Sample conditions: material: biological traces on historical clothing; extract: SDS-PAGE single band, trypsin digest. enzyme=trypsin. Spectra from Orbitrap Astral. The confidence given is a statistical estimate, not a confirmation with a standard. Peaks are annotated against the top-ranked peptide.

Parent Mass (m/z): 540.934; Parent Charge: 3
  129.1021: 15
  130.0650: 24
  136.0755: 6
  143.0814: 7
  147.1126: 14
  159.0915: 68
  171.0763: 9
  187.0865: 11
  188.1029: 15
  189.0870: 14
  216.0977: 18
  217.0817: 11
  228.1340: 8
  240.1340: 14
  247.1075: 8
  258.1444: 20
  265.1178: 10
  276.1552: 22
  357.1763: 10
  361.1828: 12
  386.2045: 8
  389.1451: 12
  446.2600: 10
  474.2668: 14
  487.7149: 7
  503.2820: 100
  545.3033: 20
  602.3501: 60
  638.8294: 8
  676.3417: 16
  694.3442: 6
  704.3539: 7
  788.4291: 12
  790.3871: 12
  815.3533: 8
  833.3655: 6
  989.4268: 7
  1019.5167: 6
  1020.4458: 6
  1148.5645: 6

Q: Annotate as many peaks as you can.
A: 129.1021 = y1-H2O, 147.1126 = y1, 159.0915 = W immonium, 188.1029 = a2, 216.0977 = b2, 228.1340 = int GGI, 258.1444 = y2-H2O, 276.1552 = y2, 357.1763 = int GGIE, 386.2045 = y7-NH3++, 446.2600 = y4, 503.2820 = y5, 602.3501 = y6, 638.8294 = y12++, 694.3442 = y13-H2O++, 788.4291 = y7, 815.3533 = b8-H2O, 833.3655 = b8, 1019.5167 = y10, 1148.5645 = y11

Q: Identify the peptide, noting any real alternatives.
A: NTEKEGSSWVGGIEK
Est. probability: 0.99
Probable second peptide in the scan: EYNMALGER, 2+, precursor 541.75. Ions: 361.1828 = y3, 474.2668 = y4, 545.3033 = y5, 676.3417 = y6, 790.3871 = y7